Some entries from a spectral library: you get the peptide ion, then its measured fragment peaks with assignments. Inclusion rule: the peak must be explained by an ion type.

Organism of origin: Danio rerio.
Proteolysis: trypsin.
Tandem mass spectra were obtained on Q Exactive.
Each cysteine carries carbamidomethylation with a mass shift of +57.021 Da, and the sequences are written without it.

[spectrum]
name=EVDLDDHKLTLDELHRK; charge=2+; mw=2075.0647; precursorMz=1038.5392
[1029.536, 1000] (parent-18^2),[1030.024, 669] (parent-17^2),[695.401, 474] (y11^2),[1124.647, 440] (y9),
[682.401, 421] (y5),[1011.558, 330] (y8),[1389.800, 270] (y11),[1252.740, 268] (y10),
[965.998, 249] (b16^2 iso1),[867.475, 219] (y14^2 iso1),[910.503, 210] (y7),[752.912, 206] (y12^2),
[866.977, 189] (y14^2),[994.527, 188] (y8-17),[965.489, 181] (b16^2),[201.124, 173] (a2),
[952.438, 169] (b8),[147.113, 167] (y1),[1047.513, 155] (b9-18),[797.426, 140] (y6),
[303.214, 139] (y2),[344.146, 135] (b3)
Confidence in the match: 0.99

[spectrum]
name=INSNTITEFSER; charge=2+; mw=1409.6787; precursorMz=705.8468
[768.349, 1000] (y6),[1183.556, 590] (y10),[881.434, 467] (y7),[982.479, 349] (y8),
[228.134, 340] (b2),[538.261, 250] (y4),[175.119, 241] (y1),[1096.519, 238] (y9),
[207.112, 207] (internal FS-28),[667.302, 187] (y5),[202.082, 160] (internal NS),[211.107, 143] (b2-17),
[1297.599, 126] (y11),[391.194, 121] (y3),[120.081, 121] (immonium F),[235.106, 120] (internal FS),
[1166.538, 108] (y10-17),[200.139, 88] (a2),[1079.500, 83] (y9-17),[315.166, 80] (b3),
[512.245, 69] (b5-18),[482.738, 65] (y8-18^2),[1280.582, 64] (y11-17),[285.118, 55] (internal SNT-18),
[216.097, 54] (internal NT),[102.055, 51] (immonium E),[1165.550, 51] (y10-18),[303.130, 49] (internal SNT),
[174.087, 47] (internal NS-28),[217.080, 46] (internal SE),[215.139, 46] (internal TI),[417.169, 46] (internal NSNT),
[197.128, 44] (internal TI-18)
Confidence in the match: 0.99

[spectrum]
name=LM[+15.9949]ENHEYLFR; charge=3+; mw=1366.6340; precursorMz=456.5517
[136.076, 1000] (immonium Y),[598.335, 277] (y4),[175.119, 243] (y1),[727.381, 215] (y5),
[120.081, 215] (immonium F),[110.071, 214] (immonium H),[322.187, 172] (y2),[595.781, 146] (y9-64^2),
[435.271, 131] (y3),[102.055, 110] (immonium E),[432.721, 105] (y6^2),[627.780, 95] (y9^2),
[864.432, 76] (y6),[545.755, 76] (y8-17^2),[545.260, 76] (y8-18^2),[197.129, 65] (b2-64),
[305.160, 61] (y2-17),[489.742, 59] (y7^2),[978.478, 46] (y7),[158.092, 45] (y1-17)
Confidence in the match: 0.99

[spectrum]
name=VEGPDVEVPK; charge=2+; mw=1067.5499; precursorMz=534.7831
[201.123, 1000] (a2),[129.102, 798] (y1-18),[244.165, 472] (y2),[229.118, 451] (b2),
[84.081, 419] (immonium K-17),[840.444, 322] (y8),[102.055, 257] (immonium E),[84.045, 225] (immonium E-18),
[147.113, 205] (y1),[480.207, 178] (b5-18),[392.215, 155] (y7^2),[597.286, 148] (b6),
[686.370, 125] (y6),[258.144, 111] (a3),[343.233, 110] (y3),[130.086, 109] (y1-17),
[569.291, 92] (a6),[226.154, 85] (y2-18),[571.347, 83] (y5),[472.279, 79] (y4),
[498.217, 78] (b5),[270.108, 74] (internal GPD),[441.196, 74] (internal PDVE),[286.138, 70] (b3),
[88.039, 68] (immonium D),[783.424, 64] (y7),[969.490, 58] (y9),[369.177, 58] (internal GPDV),
[540.267, 47] (internal PDVEV)
Confidence in the match: 0.99